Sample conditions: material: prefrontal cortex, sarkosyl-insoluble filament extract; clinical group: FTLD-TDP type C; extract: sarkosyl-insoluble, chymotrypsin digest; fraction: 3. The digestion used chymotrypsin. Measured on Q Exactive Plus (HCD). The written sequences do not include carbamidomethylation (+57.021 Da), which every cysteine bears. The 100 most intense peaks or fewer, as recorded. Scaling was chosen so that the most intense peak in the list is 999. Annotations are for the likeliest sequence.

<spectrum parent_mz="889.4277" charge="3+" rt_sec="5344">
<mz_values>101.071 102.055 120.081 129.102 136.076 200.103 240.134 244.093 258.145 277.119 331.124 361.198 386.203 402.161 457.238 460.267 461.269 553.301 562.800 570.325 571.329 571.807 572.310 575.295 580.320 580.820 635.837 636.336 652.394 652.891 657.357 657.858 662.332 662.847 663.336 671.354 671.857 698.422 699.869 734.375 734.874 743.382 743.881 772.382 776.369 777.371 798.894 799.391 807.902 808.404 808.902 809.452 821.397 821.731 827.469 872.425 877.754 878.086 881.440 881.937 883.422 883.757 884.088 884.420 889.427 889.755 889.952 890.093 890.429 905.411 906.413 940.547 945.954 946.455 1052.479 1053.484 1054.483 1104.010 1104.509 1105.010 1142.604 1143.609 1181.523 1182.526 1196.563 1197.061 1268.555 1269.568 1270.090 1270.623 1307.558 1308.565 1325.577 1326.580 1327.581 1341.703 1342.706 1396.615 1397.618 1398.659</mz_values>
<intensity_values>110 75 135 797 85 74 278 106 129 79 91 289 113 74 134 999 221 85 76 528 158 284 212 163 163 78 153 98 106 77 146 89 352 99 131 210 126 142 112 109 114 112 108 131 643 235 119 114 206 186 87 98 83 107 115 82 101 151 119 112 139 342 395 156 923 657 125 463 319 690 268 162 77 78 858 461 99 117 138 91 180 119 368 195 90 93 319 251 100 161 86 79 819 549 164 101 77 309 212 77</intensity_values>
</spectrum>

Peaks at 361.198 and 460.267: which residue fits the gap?
Observed 99.069, residue mass 99.068, matched to valine (V).

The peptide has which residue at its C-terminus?
Tryptophan (W).

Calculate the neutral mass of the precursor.
Computed: 2665.261 Da. Method: (m/z − 1.00728) × 3.

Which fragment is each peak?
361.198: y2 +RW | 460.267: y3 +V | 575.295: y4 +D | 662.332: y5 +S | 776.369: y6 +N | 905.411: y7 +E | 1052.479: y8 +F | 1181.523: y9 +E | 1268.555: y10 +S | 1325.577: y11 +G | 1396.615: y12 +A | 258.145: b2 +KE | 386.203: b3 +Q | 457.238: b4 +A | 570.325: b5 +L | 698.422: b6 +K | 827.469: b7 +E | 940.547: b8 +L | 1142.604: b10 +SD | 571.807: b10++ | 635.837: b11++ +Q | 1341.703: b12 +A | 671.354: b12++ | 699.869: b13++ +G | 743.382: b14++ +S | 807.902: b15++ +E | 881.440: b16++ +F | 945.954: b17++ +E | 1104.010: b20++ +NSD | 1307.558: y11-H2O | 1196.563: y21-NH3++ | 240.134: b2-H2O | 553.301: b5-NH3 | 809.452: b7-H2O | 562.800: b10-H2O++ | 662.847: b12-NH3++ | 734.375: b14-H2O++ | 734.874: b14-NH3++ | 798.894: b15-H2O++ | 872.425: b16-H2O++ | 883.422: prec-H2O+++ | 883.757: prec-NH3+++ | 889.427: prec+++ | 200.103: internal QA | 244.093: internal DQ | 277.119: internal EF | 331.124: internal SDQ | 402.161: internal SDQA | 101.071: immonium Q | 102.055: immonium E | 120.081: immonium F | 461.269: y3 13C | 571.329: b5 13C | 572.310: b10++ 13C | 636.336: b11++ 13C | 663.336: y5 13C | 671.857: b12++ 13C | 743.881: b14++ 13C | 777.371: y6 13C | 799.391: b15-H2O++ 13C | 808.404: b15++ 13C | 808.902: b15++ 13C2 | 881.937: b16++ 13C | 884.088: prec-NH3+++ 13C | 884.420: prec-NH3+++ 13C2 | 889.755: prec+++ 13C | 890.093: prec+++ 13C2 | 890.429: prec+++ 13C3 | 906.413: y7 13C | 946.455: b17++ 13C | 1053.484: y8 13C | 1054.483: y8 13C2 | 1104.509: b20++ 13C | 1105.010: b20++ 13C2 | 1143.609: b10 13C | 1182.526: y9 13C | 1197.061: y21-NH3++ 13C | 1269.568: y10 13C | 1308.565: y11-H2O 13C | 1326.580: y11 13C | 1327.581: y11 13C2 | 1342.706: b12 13C | 1397.618: y12 13C

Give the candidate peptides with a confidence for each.
KEQALKELSDQAGSEFENSDVRW
Confidence: 99%
Other possibilities: nothing close

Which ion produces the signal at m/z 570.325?
The peak at m/z 570.325 is b5: the first 5 residues (KEQAL), charge 1+.